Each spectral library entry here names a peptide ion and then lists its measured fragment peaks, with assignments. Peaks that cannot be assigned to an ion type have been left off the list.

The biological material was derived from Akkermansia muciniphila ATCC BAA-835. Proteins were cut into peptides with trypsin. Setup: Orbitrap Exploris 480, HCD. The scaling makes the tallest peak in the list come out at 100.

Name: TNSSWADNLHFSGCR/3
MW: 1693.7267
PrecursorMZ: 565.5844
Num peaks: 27
110.071 48 immonium H
120.081 16 immonium F
159.092 68 immonium W
175.119 34 y1
188.104 11 a2
199.071 20 b2-NH3
216.098 72 b2
246.124 13 int. SW-CO
274.119 14 int. SW
301.114 13 int. ADN
303.130 13 b3
353.658 24 y6^2+
422.182 41 y4
467.219 17 y8^2+
524.734 32 y9^2+
551.251 14 y10-H2O^2+
560.253 77 y10^2+
569.250 95 y5
644.781 28 y11-NH3^2+
653.293 49 y11^2+
696.811 24 y12^2+
706.308 100 y6
740.326 28 y13^2+
819.394 21 y7
933.438 28 y8
1048.464 42 y9
1119.502 48 y10
Posterior probability: 99%